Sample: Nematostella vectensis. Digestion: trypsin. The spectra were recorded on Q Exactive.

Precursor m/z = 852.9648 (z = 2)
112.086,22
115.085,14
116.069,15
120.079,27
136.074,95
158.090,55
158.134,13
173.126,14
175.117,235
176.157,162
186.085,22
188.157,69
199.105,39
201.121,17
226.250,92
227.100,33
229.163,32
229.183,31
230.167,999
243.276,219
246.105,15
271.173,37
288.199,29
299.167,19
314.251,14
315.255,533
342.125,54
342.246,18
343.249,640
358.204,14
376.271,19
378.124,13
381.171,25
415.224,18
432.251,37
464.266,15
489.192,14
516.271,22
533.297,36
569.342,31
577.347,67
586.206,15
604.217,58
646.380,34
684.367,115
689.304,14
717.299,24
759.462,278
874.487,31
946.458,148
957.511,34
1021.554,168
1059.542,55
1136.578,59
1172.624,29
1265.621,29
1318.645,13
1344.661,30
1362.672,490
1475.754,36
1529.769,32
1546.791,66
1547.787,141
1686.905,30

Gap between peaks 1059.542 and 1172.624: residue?
The residue mass of leucine or isoleucine (L/I) is 113.084, which matches the gap of 113.082.

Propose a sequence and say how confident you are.
(+229.16)-LPEDFDLLTGSLR (very strong)

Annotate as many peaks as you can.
[(175.117, "y1"), (288.199, "y2"), (432.251, "y4"), (533.297, "y5"), (646.380, "y6"), (759.462, "y7"), (874.487, "y8"), (1021.554, "y9"), (1136.578, "y10"), (1265.621, "y11"), (1362.672, "y12"), (343.249, "b1"), (569.342, "b3"), (684.367, "b4"), (946.458, "b6"), (1059.542, "b7"), (1172.624, "b8"), (158.090, "y1-NH3"), (271.173, "y2-NH3"), (358.204, "y3-NH3"), (415.224, "y4-NH3"), (516.271, "y5-NH3"), (1344.661, "y12-H2O"), (315.255, "a1"), (173.126, "internal SL-CO"), (199.105, "internal PE-CO"), (201.121, "internal SL"), (227.100, "internal PE"), (246.105, "internal TGS"), (342.125, "internal PED"), (378.124, "internal DFD"), (489.192, "internal PEDF"), (604.217, "internal PEDFD"), (717.299, "internal PEDFDL"), (112.086, "immonium R-NH3"), (120.079, "immonium F"), (230.167, "cleaved tag")]

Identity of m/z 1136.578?
Peak m/z 1136.578 -> y10: the last 10 residues (DFDLLTGSLR), charge 1+.

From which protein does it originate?
Calponin-homology (CH) domain-containing protein (NEMVEDRAFT_v1g239614, A7RNL3), residues 2708 to 2720.

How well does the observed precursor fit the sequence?
Theoretical m/z = 852.9721, thus error = -8.6 ppm.